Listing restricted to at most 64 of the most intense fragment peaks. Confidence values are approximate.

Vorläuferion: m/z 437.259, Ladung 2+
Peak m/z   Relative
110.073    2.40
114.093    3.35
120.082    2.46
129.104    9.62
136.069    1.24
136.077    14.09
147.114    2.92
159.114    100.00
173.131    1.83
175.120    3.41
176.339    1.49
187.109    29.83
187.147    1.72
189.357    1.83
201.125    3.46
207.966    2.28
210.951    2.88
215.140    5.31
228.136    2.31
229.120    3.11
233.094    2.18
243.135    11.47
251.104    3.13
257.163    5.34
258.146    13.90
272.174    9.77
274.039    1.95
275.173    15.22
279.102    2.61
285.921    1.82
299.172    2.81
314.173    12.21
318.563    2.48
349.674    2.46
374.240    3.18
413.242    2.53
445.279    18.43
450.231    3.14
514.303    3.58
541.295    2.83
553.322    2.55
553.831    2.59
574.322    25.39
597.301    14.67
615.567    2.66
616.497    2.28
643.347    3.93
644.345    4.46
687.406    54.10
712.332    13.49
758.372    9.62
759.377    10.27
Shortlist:
1. SVIQ(+0.98)AVQK	0.50
2. SVLQ(+0.98)AVQK	0.50
Mass alone cannot separate the I and L versions.
Annotated peaks (best match):
- a2, 159.114
- y6, 687.406
- b2, 187.109
- y5, 574.322
- y4, 445.279
- y2, 275.173
- y2-NH3, 258.146
- internal-IQ(+0.98)A, 314.173
- internal-IQ(+0.98), 243.135
- y1-H2O, 129.104
- y2-H2O, 257.163
- internal-IQ(+0.98)-CO, 215.140
- y3, 374.240
- y1, 147.114
- internal-AVQ, 299.172
- internal-VIQ(+0.98)A, 413.242
- internal-VQ, 228.136

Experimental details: The sample material stems from Homo sapiens. The digesting enzyme was trypsin. Fragmentation type: HCD.